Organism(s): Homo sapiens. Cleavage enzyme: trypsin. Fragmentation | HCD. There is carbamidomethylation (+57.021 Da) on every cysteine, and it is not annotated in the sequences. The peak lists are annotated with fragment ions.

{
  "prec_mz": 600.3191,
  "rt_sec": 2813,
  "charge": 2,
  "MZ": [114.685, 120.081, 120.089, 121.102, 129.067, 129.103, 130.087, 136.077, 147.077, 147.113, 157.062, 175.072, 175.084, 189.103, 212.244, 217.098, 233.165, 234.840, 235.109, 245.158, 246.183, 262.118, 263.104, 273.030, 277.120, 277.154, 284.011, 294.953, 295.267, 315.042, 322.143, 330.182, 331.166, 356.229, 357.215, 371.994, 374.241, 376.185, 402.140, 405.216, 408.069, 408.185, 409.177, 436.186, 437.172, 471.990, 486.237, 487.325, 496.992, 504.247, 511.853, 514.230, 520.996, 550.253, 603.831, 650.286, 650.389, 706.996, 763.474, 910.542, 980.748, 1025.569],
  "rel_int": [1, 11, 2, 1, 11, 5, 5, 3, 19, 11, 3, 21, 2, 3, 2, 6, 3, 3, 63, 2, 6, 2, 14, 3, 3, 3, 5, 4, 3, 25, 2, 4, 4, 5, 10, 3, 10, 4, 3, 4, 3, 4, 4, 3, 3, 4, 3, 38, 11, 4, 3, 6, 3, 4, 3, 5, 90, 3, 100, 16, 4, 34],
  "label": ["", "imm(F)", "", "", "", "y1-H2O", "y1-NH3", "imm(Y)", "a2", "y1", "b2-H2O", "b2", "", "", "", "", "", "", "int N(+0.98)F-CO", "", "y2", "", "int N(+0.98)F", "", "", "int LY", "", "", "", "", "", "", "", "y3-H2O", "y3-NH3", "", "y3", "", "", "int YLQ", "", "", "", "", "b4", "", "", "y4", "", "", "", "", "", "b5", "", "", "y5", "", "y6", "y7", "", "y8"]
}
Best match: SSN(+0.98)FLYLQVK
Est. probability: 0.99
Alternative assignments: none close
Formula: C56H86N12O17
Precursor mass error: +0.2 ppm
Intensity explained: 74%
From protein: Protein HTATIP2 (HTATIP2, Q9BUP3)
Organism: Homo sapiens